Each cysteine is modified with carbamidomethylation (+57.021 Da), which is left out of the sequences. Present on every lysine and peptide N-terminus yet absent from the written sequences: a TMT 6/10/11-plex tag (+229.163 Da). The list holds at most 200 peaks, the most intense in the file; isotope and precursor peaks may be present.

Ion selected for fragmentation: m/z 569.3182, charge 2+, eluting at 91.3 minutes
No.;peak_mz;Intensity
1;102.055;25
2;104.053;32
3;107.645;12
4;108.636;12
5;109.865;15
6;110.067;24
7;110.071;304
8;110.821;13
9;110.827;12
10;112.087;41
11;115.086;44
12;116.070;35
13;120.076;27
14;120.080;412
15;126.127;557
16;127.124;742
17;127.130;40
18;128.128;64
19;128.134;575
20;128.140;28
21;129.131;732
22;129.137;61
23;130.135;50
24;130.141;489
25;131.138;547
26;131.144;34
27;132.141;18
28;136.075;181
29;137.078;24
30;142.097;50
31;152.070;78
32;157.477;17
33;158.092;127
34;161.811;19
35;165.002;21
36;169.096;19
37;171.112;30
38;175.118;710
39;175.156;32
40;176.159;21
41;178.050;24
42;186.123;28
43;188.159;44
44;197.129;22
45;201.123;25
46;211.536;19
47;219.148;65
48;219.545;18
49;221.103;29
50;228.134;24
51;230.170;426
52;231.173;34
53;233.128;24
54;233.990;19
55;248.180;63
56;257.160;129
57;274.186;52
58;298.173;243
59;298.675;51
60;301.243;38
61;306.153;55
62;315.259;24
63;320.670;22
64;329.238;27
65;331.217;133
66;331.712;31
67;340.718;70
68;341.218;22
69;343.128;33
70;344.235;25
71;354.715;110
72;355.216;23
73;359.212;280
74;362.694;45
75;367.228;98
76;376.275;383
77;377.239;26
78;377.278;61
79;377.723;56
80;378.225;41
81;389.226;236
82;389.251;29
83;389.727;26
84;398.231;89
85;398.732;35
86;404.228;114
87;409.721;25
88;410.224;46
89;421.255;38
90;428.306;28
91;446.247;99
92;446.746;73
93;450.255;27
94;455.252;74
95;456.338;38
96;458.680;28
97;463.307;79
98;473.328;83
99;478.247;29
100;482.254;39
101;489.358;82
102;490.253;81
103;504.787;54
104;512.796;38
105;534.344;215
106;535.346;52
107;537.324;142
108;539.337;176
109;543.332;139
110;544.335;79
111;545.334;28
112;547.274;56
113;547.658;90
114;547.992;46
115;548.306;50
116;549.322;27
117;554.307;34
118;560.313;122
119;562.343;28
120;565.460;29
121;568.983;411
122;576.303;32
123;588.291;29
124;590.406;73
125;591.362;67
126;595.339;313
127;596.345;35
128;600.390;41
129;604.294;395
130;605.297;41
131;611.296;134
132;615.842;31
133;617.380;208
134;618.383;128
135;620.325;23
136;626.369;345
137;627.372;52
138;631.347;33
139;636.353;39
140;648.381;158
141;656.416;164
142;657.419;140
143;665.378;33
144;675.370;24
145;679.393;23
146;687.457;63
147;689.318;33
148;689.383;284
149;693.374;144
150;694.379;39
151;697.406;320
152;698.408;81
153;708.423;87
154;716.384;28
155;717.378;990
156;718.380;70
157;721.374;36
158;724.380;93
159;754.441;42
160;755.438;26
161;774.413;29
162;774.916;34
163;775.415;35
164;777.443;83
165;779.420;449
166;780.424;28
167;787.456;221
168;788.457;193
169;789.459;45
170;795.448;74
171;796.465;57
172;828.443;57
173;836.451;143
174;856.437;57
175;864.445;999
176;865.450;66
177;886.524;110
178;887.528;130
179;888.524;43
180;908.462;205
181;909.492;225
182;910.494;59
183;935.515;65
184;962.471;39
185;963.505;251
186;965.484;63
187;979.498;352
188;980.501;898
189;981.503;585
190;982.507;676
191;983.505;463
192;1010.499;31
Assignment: EMGGLFVR 99%
Formula: C48[13C]4H85N12[15N]O13S
Calculated mass: 1136.6215 Da
Cleavages seen: 7 of 7
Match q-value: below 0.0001
Residues the ladder does not order: none
Fragment ions:
* 175.118 = y1
* 274.186 = y2
* 421.255 = y3
* 534.344 = y4
* 591.362 = y5
* 648.381 = y6
* 779.420 = y7
* 359.212 = b1
* 490.253 = b2
* 547.274 = b3
* 604.294 = b4
* 717.378 = b5
* 864.445 = b6
* 158.092 = y1-17
* 257.160 = y2-17
* 404.228 = y3-17
* 331.217 = a1
* 576.303 = a4
* 689.383 = a5
* 836.451 = a6
* 560.313 = prec-18^2+
* 228.134 = internal GGL
* 102.055 = immonium E
* 104.053 = immonium M
* 112.087 = immonium R-17
* 120.080 = immonium F
* 230.170 = whole tag
* 126.127 = reporter
* 127.124 = reporter
* 127.130 = reporter
* 128.128 = reporter
* 128.134 = reporter
* 128.140 = reporter
* 129.131 = reporter
* 129.137 = reporter
* 130.135 = reporter
* 130.141 = reporter
* 131.138 = reporter
* 131.144 = reporter
* 132.141 = reporter isotope
* 231.173 = whole tag isotope
* 535.346 = y4 isotope
* 605.297 = b4 isotope
* 718.380 = b5 isotope
* 780.424 = y7 isotope
* 865.450 = b6 isotope

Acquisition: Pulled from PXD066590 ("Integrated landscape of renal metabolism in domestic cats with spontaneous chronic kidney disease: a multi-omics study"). The sample was sourced from Felis catus. The sample: material: kidney cortex. The peptides result from digestion with trypsin. Recorded on Orbitrap Fusion Lumos.